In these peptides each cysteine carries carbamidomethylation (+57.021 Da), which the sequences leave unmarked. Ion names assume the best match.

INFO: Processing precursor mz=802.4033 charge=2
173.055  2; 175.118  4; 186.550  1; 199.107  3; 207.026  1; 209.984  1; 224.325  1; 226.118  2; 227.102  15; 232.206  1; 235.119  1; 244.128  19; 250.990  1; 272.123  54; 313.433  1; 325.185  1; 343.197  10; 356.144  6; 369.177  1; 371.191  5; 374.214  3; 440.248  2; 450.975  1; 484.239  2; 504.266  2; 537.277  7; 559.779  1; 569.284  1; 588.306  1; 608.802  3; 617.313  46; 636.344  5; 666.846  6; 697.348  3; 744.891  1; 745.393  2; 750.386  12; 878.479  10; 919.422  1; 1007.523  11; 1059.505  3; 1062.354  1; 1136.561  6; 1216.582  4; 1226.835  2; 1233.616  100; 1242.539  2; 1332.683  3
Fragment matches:
y1 +R 175.118
y3 +AQ 374.214
y4 +Y 537.277
y5 +V 636.344
y6 +N 750.386
y7 +K 878.479
y8 +E 1007.523
y8(2+) 504.266
y9 +E 1136.561
y10 +P 1233.616
y10(2+) 617.313
y11 +V 1332.683
y11(2+) 666.846
y13(2+) +GV 744.891
b2 +DG 173.055
b3 +V 272.123
b4 +V 371.191
y9-H2O(2+) 559.779
y10-NH3 1216.582
y10-NH3(2+) 608.802
a3 244.128
a4 343.197
internal PE-CO 199.107
internal PE 227.102
internal PEE 356.144
internal PEEK 484.239
internal PEEKNV 697.348
y13(2+)+i 745.393
Proposed peptide: DGVVPEEKNVYAQR (prob. 99%)
Formula: C69H110N20O24; Share of listed intensity explained: 92%; Backbone bonds with an ion: 12 of 13; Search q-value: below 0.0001; Species: Flavobacterium johnsoniae; Neutral mass: 1602.792 Da

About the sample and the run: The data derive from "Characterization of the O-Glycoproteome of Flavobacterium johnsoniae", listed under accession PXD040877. The sample analysed here came from Flavobacterium johnsoniae UW101. Experimental condition: strain: UW101; extract: SDS-PAGE gel bands, trypsin digest. Proteins were cut into peptides with trypsin. Acquisition instrument: Orbitrap Fusion Lumos.